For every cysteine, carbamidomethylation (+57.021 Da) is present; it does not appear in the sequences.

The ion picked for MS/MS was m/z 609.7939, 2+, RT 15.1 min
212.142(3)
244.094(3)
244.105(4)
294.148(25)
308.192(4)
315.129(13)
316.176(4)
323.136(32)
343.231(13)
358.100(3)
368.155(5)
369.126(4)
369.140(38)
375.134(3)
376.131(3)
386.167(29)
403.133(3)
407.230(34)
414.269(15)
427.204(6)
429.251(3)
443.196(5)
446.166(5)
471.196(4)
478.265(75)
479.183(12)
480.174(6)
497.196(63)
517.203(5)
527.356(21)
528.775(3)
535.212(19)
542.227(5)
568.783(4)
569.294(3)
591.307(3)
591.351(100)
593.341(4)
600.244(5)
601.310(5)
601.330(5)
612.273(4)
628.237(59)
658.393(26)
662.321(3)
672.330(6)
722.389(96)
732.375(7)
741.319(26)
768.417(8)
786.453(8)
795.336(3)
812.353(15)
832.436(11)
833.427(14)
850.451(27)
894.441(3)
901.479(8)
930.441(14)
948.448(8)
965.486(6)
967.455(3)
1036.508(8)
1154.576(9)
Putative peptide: [Glu->pyro-Glu]-EAADQMLALM[Oxidation]K (75%)
Precursor neutral mass: 1217.573 Da
Annotation: 294.148 y2, 315.129 int(ADQ), 343.231 y3-CH4SO, 369.140 b4, 375.134 int(DQM), 386.167 int(AADQ), 407.230 y3, 414.269 y4-CH4SO, 429.251 int(MLAL), 446.166 int(ADQM), 478.265 y4, 479.183 b5-H2O, 480.174 b5-NH3, 497.196 b5, 527.356 y5-CH4SO, 591.351 y5, 600.244 a6, 628.237 b6, 658.393 y6-CH4SO, 722.389 y6, 741.319 b7, 786.453 y7-CH4SO, 795.336 b8-NH3, 812.353 b8, 833.427 y7-NH3, 850.451 y7, 901.479 y8-CH4SO, 948.448 y8-NH3, 965.486 y8, 1036.508 y9

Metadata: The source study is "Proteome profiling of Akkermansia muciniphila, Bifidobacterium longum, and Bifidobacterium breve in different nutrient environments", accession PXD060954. The sample is from Akkermansia muciniphila ATCC BAA-835. Sample details: strain: ATCC BAA-835; treatment: monoculture; medium: BHI base medium; material: cell pellet; time: 24 h. Digested with trypsin. The instrument used was timsTOF Pro.